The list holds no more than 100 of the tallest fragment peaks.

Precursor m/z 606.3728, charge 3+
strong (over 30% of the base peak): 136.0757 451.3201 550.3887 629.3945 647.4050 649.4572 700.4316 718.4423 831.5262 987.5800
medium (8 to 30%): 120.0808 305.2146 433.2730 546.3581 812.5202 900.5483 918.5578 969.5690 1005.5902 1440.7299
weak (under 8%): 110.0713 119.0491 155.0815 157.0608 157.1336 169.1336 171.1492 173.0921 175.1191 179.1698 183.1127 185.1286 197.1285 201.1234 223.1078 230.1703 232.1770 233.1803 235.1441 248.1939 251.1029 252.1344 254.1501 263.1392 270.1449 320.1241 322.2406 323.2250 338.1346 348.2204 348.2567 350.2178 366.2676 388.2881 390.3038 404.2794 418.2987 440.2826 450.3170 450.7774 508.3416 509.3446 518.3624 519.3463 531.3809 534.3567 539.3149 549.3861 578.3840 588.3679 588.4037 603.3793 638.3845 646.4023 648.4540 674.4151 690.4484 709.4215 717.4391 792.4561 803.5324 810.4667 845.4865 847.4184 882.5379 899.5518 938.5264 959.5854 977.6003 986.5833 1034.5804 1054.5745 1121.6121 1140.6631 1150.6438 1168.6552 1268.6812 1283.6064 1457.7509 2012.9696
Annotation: [(718.4423, "b4"), (550.3887, "y2"), (451.3201, "y1"), (136.0757, "Y immonium"), (700.4316, "b4-H2O"), (987.5800, "b7-H2O"), (629.3945, "b3-H2O"), (647.4050, "b3"), (649.4572, "y3"), (831.5262, "b5"), (433.2730, "b1"), (546.3581, "b2"), (918.5578, "b6"), (1005.5902, "b7"), (305.2146, "tag ion"), (812.5202, "y4"), (900.5483, "b6-H2O"), (1150.6438, "b8-H2O"), (986.5833, "y6"), (899.5518, "y5"), (223.1078, "internal-SY-CO"), (235.1441, "internal-YV-CO"), (320.1241, "internal-SSY-H2O"), (251.1029, "internal-SY"), (690.4484, "a4"), (1168.6552, "b8"), (201.1234, "internal-LS"), (183.1127, "internal-LS-H2O"), (157.1336, "internal-AL-CO"), (263.1392, "internal-YV"), (803.5324, "a5"), (1140.6631, "a8"), (518.3624, "a2"), (977.6003, "a7"), (155.0815, "internal-TA-H2O"), (338.1346, "internal-SSY"), (185.1286, "internal-AL"), (173.0921, "internal-TA")]
Top candidate: (tmtpro)-QITALSSYVVK(tmtpro)
Assignment confidence: high, 99%
Modifications: a TMTpro tag on the N-terminus and a TMTpro tag on K11 | Molecular formula: C71[13C]14H143N15[15N]4O23 | Monoisotopic mass: 1816.0955 Da | Precursor mass error: +0.6 ppm | Intensity explained: 76% | Bonds covered: 10 of 10 | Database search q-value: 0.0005 | Source protein: E3 ubiquitin-protein ligase HERC2 (Herc2, A0A0G2JUC9) | Taxon: Rattus norvegicus

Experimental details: organism=Rattus norvegicus. Protease: trypsin. The measurements were made on Q Exactive HF.